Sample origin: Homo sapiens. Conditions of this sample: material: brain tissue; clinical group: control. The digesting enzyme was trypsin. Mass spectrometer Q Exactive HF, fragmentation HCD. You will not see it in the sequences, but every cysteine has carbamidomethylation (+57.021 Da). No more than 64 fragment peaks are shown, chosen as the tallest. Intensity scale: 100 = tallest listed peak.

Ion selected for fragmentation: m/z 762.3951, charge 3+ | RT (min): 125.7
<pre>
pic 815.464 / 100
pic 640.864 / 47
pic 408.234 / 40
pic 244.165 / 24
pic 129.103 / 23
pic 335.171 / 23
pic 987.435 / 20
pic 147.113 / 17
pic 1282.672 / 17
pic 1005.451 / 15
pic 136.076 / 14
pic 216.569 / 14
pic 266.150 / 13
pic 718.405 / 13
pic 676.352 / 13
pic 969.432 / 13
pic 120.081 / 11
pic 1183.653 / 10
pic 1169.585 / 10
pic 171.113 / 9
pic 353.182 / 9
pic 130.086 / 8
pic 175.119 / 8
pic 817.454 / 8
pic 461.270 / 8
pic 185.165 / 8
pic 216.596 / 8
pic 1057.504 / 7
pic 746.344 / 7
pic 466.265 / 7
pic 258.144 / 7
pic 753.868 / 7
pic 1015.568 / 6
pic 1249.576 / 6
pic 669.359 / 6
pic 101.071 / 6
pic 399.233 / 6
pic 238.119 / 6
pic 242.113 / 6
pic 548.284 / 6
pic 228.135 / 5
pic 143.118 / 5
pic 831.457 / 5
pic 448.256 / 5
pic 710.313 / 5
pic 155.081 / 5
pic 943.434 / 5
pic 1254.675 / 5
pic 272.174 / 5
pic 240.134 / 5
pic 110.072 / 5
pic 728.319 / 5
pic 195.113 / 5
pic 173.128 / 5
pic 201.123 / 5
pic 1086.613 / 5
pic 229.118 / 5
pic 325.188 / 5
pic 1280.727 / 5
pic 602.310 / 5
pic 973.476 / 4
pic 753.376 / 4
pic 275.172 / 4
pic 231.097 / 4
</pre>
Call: GDGGSTTGLSATPPASLPGSLTNVK (0.90)
Chemical formula: C96H161N27O37; Explained intensity: 59%; Backbone bonds with an ion: 9 of 24; Order not shown by the fragments: G1-L9, S10-T12, S16-L17, G19-L21, T22-V24
Matched peaks:
129.103: y1-H2O
130.086: y1-NH3
143.118: int(GL-CO)
147.113: y1
155.081: int(PG)
171.113: int(GL)
173.128: int(LS-CO)
195.113: int(PP)
201.123: int(LS)
240.134: int(GLS-H2O)
242.113: int(PGS)
258.144: int(GLS)
266.150: int(PPA)
353.182: int(PPAS)
399.233: y8-H2O^2
408.234: y8^2
461.270: y4
466.265: int(PPASL)
640.864: y13^2
718.405: y7
728.319: b9-H2O
746.344: b9
815.464: y8
987.435: b12-H2O
1005.451: b12
1015.568: y10
1086.613: y11
1183.653: y12
1280.727: y13